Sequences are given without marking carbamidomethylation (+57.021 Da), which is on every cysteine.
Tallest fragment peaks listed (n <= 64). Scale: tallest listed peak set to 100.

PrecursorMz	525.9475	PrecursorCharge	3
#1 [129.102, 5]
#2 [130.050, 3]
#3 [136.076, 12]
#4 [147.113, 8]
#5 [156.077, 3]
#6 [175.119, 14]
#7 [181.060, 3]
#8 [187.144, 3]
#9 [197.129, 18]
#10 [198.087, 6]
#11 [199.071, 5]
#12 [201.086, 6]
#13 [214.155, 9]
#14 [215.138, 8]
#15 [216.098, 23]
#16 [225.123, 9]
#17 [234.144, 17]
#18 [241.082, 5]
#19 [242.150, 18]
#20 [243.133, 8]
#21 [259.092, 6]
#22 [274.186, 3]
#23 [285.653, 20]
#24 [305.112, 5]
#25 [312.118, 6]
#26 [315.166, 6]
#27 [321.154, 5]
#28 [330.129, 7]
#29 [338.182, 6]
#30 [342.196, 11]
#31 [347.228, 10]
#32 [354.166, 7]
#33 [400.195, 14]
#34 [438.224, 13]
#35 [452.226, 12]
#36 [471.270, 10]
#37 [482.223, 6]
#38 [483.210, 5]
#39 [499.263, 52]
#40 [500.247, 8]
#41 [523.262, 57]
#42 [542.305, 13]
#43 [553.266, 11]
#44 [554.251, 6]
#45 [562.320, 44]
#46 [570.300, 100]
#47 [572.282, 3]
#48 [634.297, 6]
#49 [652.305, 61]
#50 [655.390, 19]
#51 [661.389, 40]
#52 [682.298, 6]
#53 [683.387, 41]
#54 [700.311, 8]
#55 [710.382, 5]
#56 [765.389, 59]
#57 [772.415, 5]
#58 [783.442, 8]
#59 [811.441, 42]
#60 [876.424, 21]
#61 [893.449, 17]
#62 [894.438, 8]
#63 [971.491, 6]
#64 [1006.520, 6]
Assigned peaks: y1 at 175.119, y2 at 338.182, y3 at 452.226, y4 at 523.262, y5 at 652.305, y6 at 765.389, y7 at 893.449, b3 at 400.195, b4 at 499.263, b5 at 570.300, b5++ at 285.653, b6 at 683.387, b6++ at 342.196, b7 at 811.441, y2-NH3 at 321.154, y5-H2O at 634.297, y7-NH3 at 876.424, y7-H2O++ at 438.224, b5-NH3 at 553.266, a4 at 471.270, a5 at 542.305, a6 at 655.390, a7 at 783.442, int(EA) at 201.086, int(LE-CO) at 215.138, int(LE-H2O) at 225.123, int(LE) at 243.133, Imm-Y at 136.076
Call: RENVALQLEANYR [0.99]
PTMs: none; Theoretical neutral mass: 1574.8165 Da; Precursor mass error: +2.6 ppm; Matched intensity: 66%; Bond coverage: 10 of 12; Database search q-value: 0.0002; Organism: Psylliodes chrysocephalus; Neutral mass: 1574.821 Da; Stretches of unproven order: R1-N3
Another precursor seems to contribute: QLEEAESQVSQLSK (3+), giving y1 at 147.113, y2 at 234.144, b2 at 242.150, y3 at 347.228, y5 at 562.320, y6 at 661.389, b6 at 700.311

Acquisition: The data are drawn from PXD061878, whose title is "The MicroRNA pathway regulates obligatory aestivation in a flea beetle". Sample species: Psylliodes chrysocephalus. Sample conditions: material: whole body, adult females (pool of 4). The digestion used trypsin. The mass spectrometer used was Q Exactive, with HCD as the fragmentation method.